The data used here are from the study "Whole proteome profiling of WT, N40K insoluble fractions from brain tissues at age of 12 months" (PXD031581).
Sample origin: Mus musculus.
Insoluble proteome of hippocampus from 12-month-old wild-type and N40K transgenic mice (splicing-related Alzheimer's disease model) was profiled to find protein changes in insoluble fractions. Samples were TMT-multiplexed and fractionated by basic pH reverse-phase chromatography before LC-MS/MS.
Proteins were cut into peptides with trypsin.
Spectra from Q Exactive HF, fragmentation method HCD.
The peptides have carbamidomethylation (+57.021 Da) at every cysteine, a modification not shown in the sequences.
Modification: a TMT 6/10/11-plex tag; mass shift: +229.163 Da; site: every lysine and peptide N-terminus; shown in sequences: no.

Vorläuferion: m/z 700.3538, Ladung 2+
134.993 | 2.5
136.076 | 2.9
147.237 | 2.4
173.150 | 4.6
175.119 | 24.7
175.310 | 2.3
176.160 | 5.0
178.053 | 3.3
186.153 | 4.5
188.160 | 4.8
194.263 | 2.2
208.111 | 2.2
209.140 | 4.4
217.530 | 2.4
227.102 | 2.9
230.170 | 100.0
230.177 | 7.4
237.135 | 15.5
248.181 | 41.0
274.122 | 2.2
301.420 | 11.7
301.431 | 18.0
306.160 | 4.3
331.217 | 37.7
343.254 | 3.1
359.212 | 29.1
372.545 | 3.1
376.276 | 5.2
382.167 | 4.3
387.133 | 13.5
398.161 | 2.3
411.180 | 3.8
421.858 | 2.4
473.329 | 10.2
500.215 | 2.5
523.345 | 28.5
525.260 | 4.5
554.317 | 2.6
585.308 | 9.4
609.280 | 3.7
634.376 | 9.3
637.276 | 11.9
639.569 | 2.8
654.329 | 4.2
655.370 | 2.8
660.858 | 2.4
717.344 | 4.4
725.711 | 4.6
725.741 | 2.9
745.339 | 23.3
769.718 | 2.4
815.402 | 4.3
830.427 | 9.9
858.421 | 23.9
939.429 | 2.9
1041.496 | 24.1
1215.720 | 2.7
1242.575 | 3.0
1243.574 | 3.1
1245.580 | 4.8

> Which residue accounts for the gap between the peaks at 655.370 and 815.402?
Observed 160.032, residue mass 160.031, matched to cysteine (C) with carbamidomethylation.

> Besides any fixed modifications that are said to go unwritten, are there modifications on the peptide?
Modifications to report: none.

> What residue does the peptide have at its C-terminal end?
R = arginine.

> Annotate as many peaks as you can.
  175.119 y1
  306.160 y2
  655.370 y5
  815.402 y6
  1041.496 y8
  359.212 b1
  585.308 b3
  745.339 b4
  858.421 b5
  525.260 y4-NH3
  331.217 a1
  717.344 a4
  830.427 a5
  387.133 internal-PEC
  411.180 internal-CIH
  500.215 internal-PECI
  637.276 internal-PECIH
  230.170 cleaved tag

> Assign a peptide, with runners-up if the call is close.
EPECIHVMR (99%)

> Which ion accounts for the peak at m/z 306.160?
Identity of m/z 306.160: y2 - the last 2 residues (MR), charge 1+.